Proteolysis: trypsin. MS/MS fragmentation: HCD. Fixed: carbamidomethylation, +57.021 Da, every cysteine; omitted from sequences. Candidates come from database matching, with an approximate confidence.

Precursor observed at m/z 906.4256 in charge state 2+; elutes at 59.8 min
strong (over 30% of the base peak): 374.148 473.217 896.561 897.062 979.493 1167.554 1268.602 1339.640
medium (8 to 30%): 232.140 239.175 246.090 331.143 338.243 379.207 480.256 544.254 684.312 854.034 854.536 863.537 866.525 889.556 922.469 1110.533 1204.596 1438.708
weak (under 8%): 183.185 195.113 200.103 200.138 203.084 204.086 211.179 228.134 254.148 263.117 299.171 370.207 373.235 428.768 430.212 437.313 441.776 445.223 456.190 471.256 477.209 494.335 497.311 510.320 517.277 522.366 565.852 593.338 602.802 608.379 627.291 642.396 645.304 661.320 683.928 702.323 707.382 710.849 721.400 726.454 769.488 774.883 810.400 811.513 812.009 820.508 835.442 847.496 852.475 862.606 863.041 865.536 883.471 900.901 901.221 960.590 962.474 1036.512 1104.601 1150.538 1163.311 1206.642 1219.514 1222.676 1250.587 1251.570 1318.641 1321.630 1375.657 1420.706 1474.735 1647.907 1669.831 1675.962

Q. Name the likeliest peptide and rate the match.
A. (+43.01)-MAQVATGMGSNQITFGR (almost certain, 99%)

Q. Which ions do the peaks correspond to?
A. 200.10 int. AQ, 200.14 int. QV-CO, 228.13 int. QV, 232.14 y(2), 246.09 b(2), 299.17 int. AQV, 370.21 int. AQVA, 374.15 b(3), 379.21 y(3), 445.22 a(4), 456.19 b(4)-NH3, 473.22 b(4), 480.26 y(4), 544.25 b(5), 593.34 y(5), 627.29 b(6)-H2O, 645.30 b(6), 661.32 y(13)-H2O 2+, 684.31 b(7)-H2O, 702.32 b(7), 710.85 y(14)-H2O 2+, 721.40 y(6), 774.88 y(15)-H2O 2+, 810.40 y(16)-H2O 2+, 835.44 y(7), 922.47 y(8), 962.47 y(9)-NH3, 979.49 y(9), 1110.53 y(10), 1150.54 y(11)-NH3, 1167.55 y(11), 1219.51 b(12), 1250.59 y(12)-H2O, 1251.57 y(12)-NH3, 1268.60 y(12), 1321.63 y(13)-H2O, 1339.64 y(13), 1420.71 y(14)-H2O, 1438.71 y(14)

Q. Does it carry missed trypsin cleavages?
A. Zero missed sites.

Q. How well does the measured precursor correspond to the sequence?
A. Compared with the calculated m/z (906.4300), the error amounts to -4.8 ppm.

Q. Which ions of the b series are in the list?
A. b2, b3, b4, b5, b6, b7 and b12.